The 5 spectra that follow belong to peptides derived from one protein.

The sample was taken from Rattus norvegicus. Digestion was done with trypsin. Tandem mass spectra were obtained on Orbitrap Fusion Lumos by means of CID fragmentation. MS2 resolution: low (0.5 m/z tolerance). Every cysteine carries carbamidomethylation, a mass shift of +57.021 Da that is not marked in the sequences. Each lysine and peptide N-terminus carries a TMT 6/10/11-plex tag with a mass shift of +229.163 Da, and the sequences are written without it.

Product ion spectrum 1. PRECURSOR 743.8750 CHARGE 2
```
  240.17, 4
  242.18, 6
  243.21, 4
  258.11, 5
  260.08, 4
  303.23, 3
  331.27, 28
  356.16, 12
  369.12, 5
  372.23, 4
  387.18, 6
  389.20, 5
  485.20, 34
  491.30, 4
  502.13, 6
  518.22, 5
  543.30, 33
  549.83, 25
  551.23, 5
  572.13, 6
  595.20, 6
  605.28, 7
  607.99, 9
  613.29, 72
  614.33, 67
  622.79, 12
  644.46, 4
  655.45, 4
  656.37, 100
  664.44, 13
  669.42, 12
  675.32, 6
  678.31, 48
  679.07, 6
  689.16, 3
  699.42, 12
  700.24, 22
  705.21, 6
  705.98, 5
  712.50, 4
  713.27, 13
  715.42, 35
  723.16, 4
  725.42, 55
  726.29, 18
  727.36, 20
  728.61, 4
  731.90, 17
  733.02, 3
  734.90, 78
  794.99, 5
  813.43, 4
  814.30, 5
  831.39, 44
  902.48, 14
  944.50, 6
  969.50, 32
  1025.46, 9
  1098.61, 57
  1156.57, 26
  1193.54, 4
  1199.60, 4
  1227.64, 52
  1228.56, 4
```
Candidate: TPDLSPEEEQL - 99%
Identified fragments:
```
  240.17, 4 "unassigned"
  242.18, 6 "y2-H2O"
  243.21, 4 "unassigned"
  258.11, 5 "unassigned"
  260.08, 4 "y2"
  303.23, 3 "a1"
  331.27, 28 "b1"
  356.16, 12 "unassigned"
  369.12, 5 "unassigned"
  372.23, 4 "y3-NH3"
  387.18, 6 "unassigned"
  389.20, 5 "y3"
  485.20, 34 "unassigned"
  491.30, 4 "unassigned"
  502.13, 6 "unassigned"
  518.22, 5 "y4"
  543.30, 33 "b3"
  549.83, 25 "unassigned"
  551.23, 5 "unassigned"
  572.13, 6 "unassigned"
  595.20, 6 "unassigned"
  605.28, 7 "unassigned"
  607.99, 9 "unassigned"
  613.29, 72 "unassigned"
  614.33, 67 "unassigned"
  622.79, 12 "unassigned"
  644.46, 4 "unassigned"
  655.45, 4 "unassigned"
  656.37, 100 "b4"
  664.44, 13 "unassigned"
  669.42, 12 "unassigned"
  675.32, 6 "unassigned"
  678.31, 48 "unassigned"
  679.07, 6 "unassigned"
  689.16, 3 "unassigned"
  699.42, 12 "unassigned"
  700.24, 22 "unassigned"
  705.21, 6 "unassigned"
  705.98, 5 "unassigned"
  712.50, 4 "unassigned"
  713.27, 13 "unassigned"
  715.42, 35 "unassigned"
  723.16, 4 "unassigned"
  725.42, 55 "b5-H2O"
  726.29, 18 "b5-H2O M+1"
  727.36, 20 "y6-NH3"
  728.61, 4 "unassigned"
  731.90, 17 "unassigned"
  733.02, 3 "unassigned"
  734.90, 78 "prec-H2O++"
  794.99, 5 "unassigned"
  813.43, 4 "y7-H2O"
  814.30, 5 "y7-NH3"
  831.39, 44 "y7"
  902.48, 14 "unassigned"
  944.50, 6 "y8"
  969.50, 32 "b7"
  1025.46, 9 "unassigned"
  1098.61, 57 "b8"
  1156.57, 26 "y10"
  1193.54, 4 "unassigned"
  1199.60, 4 "a9"
  1227.64, 52 "b9"
  1228.56, 4 "b9 M+1"
```

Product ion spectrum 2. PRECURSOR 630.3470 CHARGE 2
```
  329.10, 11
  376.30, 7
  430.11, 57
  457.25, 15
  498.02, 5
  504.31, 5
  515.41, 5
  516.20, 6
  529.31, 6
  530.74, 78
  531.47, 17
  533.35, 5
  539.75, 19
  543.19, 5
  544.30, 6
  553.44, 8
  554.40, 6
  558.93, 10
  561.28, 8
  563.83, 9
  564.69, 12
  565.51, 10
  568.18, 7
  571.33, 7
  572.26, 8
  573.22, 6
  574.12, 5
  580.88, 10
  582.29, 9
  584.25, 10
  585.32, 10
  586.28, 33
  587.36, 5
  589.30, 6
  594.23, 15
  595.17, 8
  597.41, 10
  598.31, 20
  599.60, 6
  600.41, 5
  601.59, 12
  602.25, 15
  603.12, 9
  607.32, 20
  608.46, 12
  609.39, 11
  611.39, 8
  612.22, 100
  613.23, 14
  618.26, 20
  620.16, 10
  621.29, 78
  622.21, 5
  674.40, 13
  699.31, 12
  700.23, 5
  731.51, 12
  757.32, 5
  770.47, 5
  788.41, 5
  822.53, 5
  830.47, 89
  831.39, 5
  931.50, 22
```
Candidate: LFALGVTM[+15.9949]Y - 99%
Identified fragments:
```
  329.10, 11 "y2"
  376.30, 7 "unassigned"
  430.11, 57 "y3"
  457.25, 15 "unassigned"
  498.02, 5 "unassigned"
  504.31, 5 "unassigned"
  515.41, 5 "unassigned"
  516.20, 6 "unassigned"
  529.31, 6 "y4"
  530.74, 78 "unassigned"
  531.47, 17 "unassigned"
  533.35, 5 "a3"
  539.75, 19 "unassigned"
  543.19, 5 "unassigned"
  544.30, 6 "unassigned"
  553.44, 8 "unassigned"
  554.40, 6 "unassigned"
  558.93, 10 "unassigned"
  561.28, 8 "b3"
  563.83, 9 "unassigned"
  564.69, 12 "unassigned"
  565.51, 10 "unassigned"
  568.18, 7 "y5-H2O"
  571.33, 7 "unassigned"
  572.26, 8 "unassigned"
  573.22, 6 "unassigned"
  574.12, 5 "unassigned"
  580.88, 10 "unassigned"
  582.29, 9 "unassigned"
  584.25, 10 "unassigned"
  585.32, 10 "unassigned"
  586.28, 33 "y5"
  587.36, 5 "y5 M+1"
  589.30, 6 "unassigned"
  594.23, 15 "unassigned"
  595.17, 8 "unassigned"
  597.41, 10 "unassigned"
  598.31, 20 "unassigned"
  599.60, 6 "unassigned"
  600.41, 5 "unassigned"
  601.59, 12 "unassigned"
  602.25, 15 "unassigned"
  603.12, 9 "unassigned"
  607.32, 20 "unassigned"
  608.46, 12 "unassigned"
  609.39, 11 "unassigned"
  611.39, 8 "unassigned"
  612.22, 100 "unassigned"
  613.23, 14 "unassigned"
  618.26, 20 "unassigned"
  620.16, 10 "unassigned"
  621.29, 78 "prec-H2O++"
  622.21, 5 "unassigned"
  674.40, 13 "b4"
  699.31, 12 "y6"
  700.23, 5 "y6 M+1"
  731.51, 12 "b5"
  757.32, 5 "unassigned"
  770.47, 5 "y7"
  788.41, 5 "unassigned"
  822.53, 5 "unassigned"
  830.47, 89 "b6"
  831.39, 5 "b6 M+1"
  931.50, 22 "b7"
```

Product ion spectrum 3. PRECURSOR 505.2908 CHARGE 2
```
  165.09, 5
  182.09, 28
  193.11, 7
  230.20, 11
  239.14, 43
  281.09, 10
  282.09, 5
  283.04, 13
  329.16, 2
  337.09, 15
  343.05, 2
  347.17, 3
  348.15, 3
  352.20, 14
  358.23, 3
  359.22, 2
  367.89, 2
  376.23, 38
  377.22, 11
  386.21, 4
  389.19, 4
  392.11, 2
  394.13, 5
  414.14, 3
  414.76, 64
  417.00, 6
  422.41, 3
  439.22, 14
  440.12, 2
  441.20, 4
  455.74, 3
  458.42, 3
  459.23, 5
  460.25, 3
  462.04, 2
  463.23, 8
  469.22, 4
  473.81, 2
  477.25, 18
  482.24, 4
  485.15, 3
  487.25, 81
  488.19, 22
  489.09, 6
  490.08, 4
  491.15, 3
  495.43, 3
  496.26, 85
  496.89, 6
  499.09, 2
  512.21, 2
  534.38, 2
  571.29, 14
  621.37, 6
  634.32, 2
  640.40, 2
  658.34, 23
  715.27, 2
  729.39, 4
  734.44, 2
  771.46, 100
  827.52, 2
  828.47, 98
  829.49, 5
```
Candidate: EVLSLGY - 99%
Identified fragments:
```
  165.09, 5 "unassigned"
  182.09, 28 "y1"
  193.11, 7 "unassigned"
  230.20, 11 "unassigned"
  239.14, 43 "y2"
  281.09, 10 "unassigned"
  282.09, 5 "unassigned"
  283.04, 13 "unassigned"
  329.16, 2 "unassigned"
  337.09, 15 "unassigned"
  343.05, 2 "unassigned"
  347.17, 3 "unassigned"
  348.15, 3 "unassigned"
  352.20, 14 "y3"
  358.23, 3 "unassigned"
  359.22, 2 "unassigned"
  367.89, 2 "unassigned"
  376.23, 38 "unassigned"
  377.22, 11 "unassigned"
  386.21, 4 "unassigned"
  389.19, 4 "unassigned"
  392.11, 2 "unassigned"
  394.13, 5 "unassigned"
  414.14, 3 "unassigned"
  414.76, 64 "unassigned"
  417.00, 6 "unassigned"
  422.41, 3 "unassigned"
  439.22, 14 "y4"
  440.12, 2 "y4 M+1"
  441.20, 4 "unassigned"
  455.74, 3 "unassigned"
  458.42, 3 "b2"
  459.23, 5 "unassigned"
  460.25, 3 "unassigned"
  462.04, 2 "unassigned"
  463.23, 8 "unassigned"
  469.22, 4 "unassigned"
  473.81, 2 "unassigned"
  477.25, 18 "unassigned"
  482.24, 4 "unassigned"
  485.15, 3 "unassigned"
  487.25, 81 "unassigned"
  488.19, 22 "unassigned"
  489.09, 6 "unassigned"
  490.08, 4 "unassigned"
  491.15, 3 "unassigned"
  495.43, 3 "unassigned"
  496.26, 85 "prec-H2O++"
  496.89, 6 "unassigned"
  499.09, 2 "unassigned"
  512.21, 2 "unassigned"
  534.38, 2 "y5-H2O"
  571.29, 14 "b3"
  621.37, 6 "unassigned"
  634.32, 2 "unassigned"
  640.40, 2 "b4-H2O"
  658.34, 23 "b4"
  715.27, 2 "unassigned"
  729.39, 4 "unassigned"
  734.44, 2 "unassigned"
  771.46, 100 "b5"
  827.52, 2 "unassigned"
  828.47, 98 "b6"
  829.49, 5 "b6 M+1"
```

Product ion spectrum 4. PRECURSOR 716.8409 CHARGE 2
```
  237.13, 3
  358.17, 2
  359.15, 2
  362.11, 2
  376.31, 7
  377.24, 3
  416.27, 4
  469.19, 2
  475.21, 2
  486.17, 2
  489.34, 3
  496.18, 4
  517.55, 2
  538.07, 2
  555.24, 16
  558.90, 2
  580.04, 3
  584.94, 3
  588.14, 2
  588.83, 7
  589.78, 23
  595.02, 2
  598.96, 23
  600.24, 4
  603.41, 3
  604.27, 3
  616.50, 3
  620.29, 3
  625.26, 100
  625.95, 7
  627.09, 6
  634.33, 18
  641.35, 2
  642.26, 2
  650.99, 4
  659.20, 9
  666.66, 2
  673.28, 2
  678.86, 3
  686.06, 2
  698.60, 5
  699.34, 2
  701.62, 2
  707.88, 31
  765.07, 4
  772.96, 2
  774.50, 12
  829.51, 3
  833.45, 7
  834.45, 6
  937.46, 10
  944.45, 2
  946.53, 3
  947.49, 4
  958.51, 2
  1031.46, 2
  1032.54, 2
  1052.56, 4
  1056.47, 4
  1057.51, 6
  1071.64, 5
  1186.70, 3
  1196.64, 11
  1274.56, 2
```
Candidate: ETSNIYDGSAF - 99%
Identified fragments:
```
  237.13, 3 "y2"
  358.17, 2 "unassigned"
  359.15, 2 "unassigned"
  362.11, 2 "unassigned"
  376.31, 7 "unassigned"
  377.24, 3 "unassigned"
  416.27, 4 "unassigned"
  469.19, 2 "unassigned"
  475.21, 2 "unassigned"
  486.17, 2 "unassigned"
  489.34, 3 "unassigned"
  496.18, 4 "y5"
  517.55, 2 "unassigned"
  538.07, 2 "unassigned"
  555.24, 16 "unassigned"
  558.90, 2 "unassigned"
  580.04, 3 "unassigned"
  584.94, 3 "unassigned"
  588.14, 2 "unassigned"
  588.83, 7 "unassigned"
  589.78, 23 "unassigned"
  595.02, 2 "unassigned"
  598.96, 23 "unassigned"
  600.24, 4 "unassigned"
  603.41, 3 "unassigned"
  604.27, 3 "unassigned"
  616.50, 3 "unassigned"
  620.29, 3 "unassigned"
  625.26, 100 "unassigned"
  625.95, 7 "unassigned"
  627.09, 6 "unassigned"
  634.33, 18 "unassigned"
  641.35, 2 "unassigned"
  642.26, 2 "unassigned"
  650.99, 4 "unassigned"
  659.20, 9 "y6"
  666.66, 2 "unassigned"
  673.28, 2 "unassigned"
  678.86, 3 "unassigned"
  686.06, 2 "unassigned"
  698.60, 5 "unassigned"
  699.34, 2 "unassigned"
  701.62, 2 "unassigned"
  707.88, 31 "prec-H2O++"
  765.07, 4 "unassigned"
  772.96, 2 "unassigned"
  774.50, 12 "b5"
  829.51, 3 "unassigned"
  833.45, 7 "unassigned"
  834.45, 6 "unassigned"
  937.46, 10 "b6"
  944.45, 2 "unassigned"
  946.53, 3 "unassigned"
  947.49, 4 "unassigned"
  958.51, 2 "unassigned"
  1031.46, 2 "unassigned"
  1032.54, 2 "unassigned"
  1052.56, 4 "b7"
  1056.47, 4 "y10-H2O"
  1057.51, 6 "y10-NH3"
  1071.64, 5 "unassigned"
  1186.70, 3 "unassigned"
  1196.64, 11 "b9"
  1274.56, 2 "unassigned"
```

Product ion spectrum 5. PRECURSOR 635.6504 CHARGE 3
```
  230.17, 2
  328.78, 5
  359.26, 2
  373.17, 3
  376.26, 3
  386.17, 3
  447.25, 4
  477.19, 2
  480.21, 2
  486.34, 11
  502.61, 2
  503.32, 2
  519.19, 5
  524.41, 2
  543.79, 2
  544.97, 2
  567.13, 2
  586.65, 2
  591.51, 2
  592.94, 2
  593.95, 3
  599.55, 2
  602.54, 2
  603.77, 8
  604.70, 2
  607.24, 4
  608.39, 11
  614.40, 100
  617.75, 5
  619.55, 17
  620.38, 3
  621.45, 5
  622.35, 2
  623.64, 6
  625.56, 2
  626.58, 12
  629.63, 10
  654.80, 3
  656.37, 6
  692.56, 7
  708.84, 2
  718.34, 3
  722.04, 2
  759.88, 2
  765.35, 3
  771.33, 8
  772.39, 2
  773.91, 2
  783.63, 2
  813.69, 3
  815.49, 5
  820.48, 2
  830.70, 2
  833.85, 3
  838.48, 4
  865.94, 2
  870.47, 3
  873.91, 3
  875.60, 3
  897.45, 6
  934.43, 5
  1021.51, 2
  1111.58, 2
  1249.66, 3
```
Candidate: LM[+15.9949]EVTDSLDHCIAR - 99%
Identified fragments:
```
  230.17, 2 "unassigned"
  328.78, 5 "y5++"
  359.26, 2 "y3"
  373.17, 3 "unassigned"
  376.26, 3 "unassigned"
  386.17, 3 "y6++"
  447.25, 4 "unassigned"
  477.19, 2 "unassigned"
  480.21, 2 "unassigned"
  486.34, 11 "y8++"
  502.61, 2 "unassigned"
  503.32, 2 "unassigned"
  519.19, 5 "y4"
  524.41, 2 "unassigned"
  543.79, 2 "y9++"
  544.97, 2 "unassigned"
  567.13, 2 "unassigned"
  586.65, 2 "unassigned"
  591.51, 2 "unassigned"
  592.94, 2 "unassigned"
  593.95, 3 "unassigned"
  599.55, 2 "unassigned"
  602.54, 2 "unassigned"
  603.77, 8 "unassigned"
  604.70, 2 "unassigned"
  607.24, 4 "unassigned"
  608.39, 11 "unassigned"
  614.40, 100 "unassigned"
  617.75, 5 "unassigned"
  619.55, 17 "unassigned"
  620.38, 3 "unassigned"
  621.45, 5 "unassigned"
  622.35, 2 "unassigned"
  623.64, 6 "unassigned"
  625.56, 2 "unassigned"
  626.58, 12 "unassigned"
  629.63, 10 "prec-H2O+++"
  654.80, 3 "unassigned"
  656.37, 6 "y5"
  692.56, 7 "unassigned"
  708.84, 2 "unassigned"
  718.34, 3 "b4"
  722.04, 2 "unassigned"
  759.88, 2 "unassigned"
  765.35, 3 "unassigned"
  771.33, 8 "y6"
  772.39, 2 "y6 M+1"
  773.91, 2 "b11++"
  783.63, 2 "unassigned"
  813.69, 3 "unassigned"
  815.49, 5 "unassigned"
  820.48, 2 "unassigned"
  830.70, 2 "unassigned"
  833.85, 3 "unassigned"
  838.48, 4 "unassigned"
  865.94, 2 "b13++"
  870.47, 3 "unassigned"
  873.91, 3 "unassigned"
  875.60, 3 "unassigned"
  897.45, 6 "unassigned"
  934.43, 5 "b6"
  1021.51, 2 "b7"
  1111.58, 2 "unassigned"
  1249.66, 3 "b9"
```

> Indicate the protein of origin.
Urocanate hydratase (Uroc1, D3ZIC2).

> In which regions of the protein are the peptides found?
TPDLSPEEEQL (33-43), LFALGVTMY (194-202), LMEVTDSLDHCIAR (286-299), EVLSLGY (308-314), ETSNIYDGSAF (557-567).

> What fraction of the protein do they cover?
That is 52 of 676 residues, so 8%.